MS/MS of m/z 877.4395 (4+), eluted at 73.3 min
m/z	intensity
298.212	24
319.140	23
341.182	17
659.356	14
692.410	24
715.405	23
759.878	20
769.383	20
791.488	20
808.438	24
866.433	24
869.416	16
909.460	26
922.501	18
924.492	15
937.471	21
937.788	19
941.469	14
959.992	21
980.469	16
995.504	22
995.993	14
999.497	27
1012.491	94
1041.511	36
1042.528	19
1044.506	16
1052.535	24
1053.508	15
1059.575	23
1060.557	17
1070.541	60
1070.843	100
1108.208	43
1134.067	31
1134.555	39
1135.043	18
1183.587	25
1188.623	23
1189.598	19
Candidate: ALLSSPEGEEKVYNATSDADLKEHMVGIIFSR (99%)
Modifications: none | Elemental formula: C153H244N40O52S | Monoisotopic mass: 3505.7399 Da | Cleavages seen: 17 of 31 | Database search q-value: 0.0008 | Organism: Mus musculus | Precursor neutral mass: 3505.729 Da
Fragment ions: 298.212 b3 | 692.410 y6 | 715.405 y12++ | 791.488 y7 | 808.438 y14++ | 866.433 b9-H2O | 909.460 y16++ | 922.501 y8 | 959.992 y17++ | 995.504 y18++ | 1012.491 y27+++ | 1041.511 y28+++ | 1052.535 y19++ | 1059.575 y9 | 1108.208 y30+++ | 1134.067 y20++ | 1183.587 y21++ | 1188.623 y10

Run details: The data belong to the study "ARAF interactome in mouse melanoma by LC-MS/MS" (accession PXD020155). The analysed material came from Mus musculus. Sample details: strain: NRAS-mutated mouse melanoma cells; material: cultured melanoma cells; medium: HAM F-12 with 10% fetal bovine serum; extract: anti-ARAF immunoprecipitation, on-bead tryptic digest. Proteins were cut into peptides with trypsin. MS instrument: Q Exactive HF-X | fragmentation: HCD.